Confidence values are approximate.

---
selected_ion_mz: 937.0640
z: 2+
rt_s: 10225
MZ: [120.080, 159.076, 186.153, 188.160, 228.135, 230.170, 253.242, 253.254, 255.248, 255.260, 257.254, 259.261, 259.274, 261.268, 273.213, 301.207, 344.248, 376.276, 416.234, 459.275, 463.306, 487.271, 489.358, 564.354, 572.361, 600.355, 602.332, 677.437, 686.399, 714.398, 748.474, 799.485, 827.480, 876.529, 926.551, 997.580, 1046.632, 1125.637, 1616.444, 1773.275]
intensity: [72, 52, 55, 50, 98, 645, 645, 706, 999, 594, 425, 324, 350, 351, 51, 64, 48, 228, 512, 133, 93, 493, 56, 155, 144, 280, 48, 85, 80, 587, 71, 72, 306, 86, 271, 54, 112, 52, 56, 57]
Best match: [TMT6plex]-ADAINIVAQAITSK[TMT6plex]
ID confidence: confident, 99%
Modifications: a TMT 6/10/11-plex tag on the N-terminus and a TMT 6/10/11-plex tag on K14; Chemical formula: C77[13C]8H147N19[15N]2O25; Theoretical neutral mass: 1872.1086 Da; Error: +2.6 ppm; Explained intensity: 48%; Cleavages seen: 13 of 13; Observed mass: 1872.113 Da; Order taken from the database: none
Fragment matches: intact tag = 230.170, b5 = 714.398, b2 = 416.234, b3 = 487.271, b6 = 827.480, b4 = 600.355, b7 = 926.551, y1 = 376.276, y3 = 564.354, a4 = 572.361, a3 = 459.275, y8 = 1046.632, y2 = 463.306, y6 = 876.529, y4 = 677.437, a5 = 686.399, a6 = 799.485, y5 = 748.474, b1 = 301.207, b8 = 997.580, b9 = 1125.637, a1 = 273.213

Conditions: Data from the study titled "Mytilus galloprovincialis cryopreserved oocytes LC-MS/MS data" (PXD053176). Material from Mytilus galloprovincialis was analysed. Digestion protease: trypsin. For these measurements the instrument was LTQ Orbitrap Elite.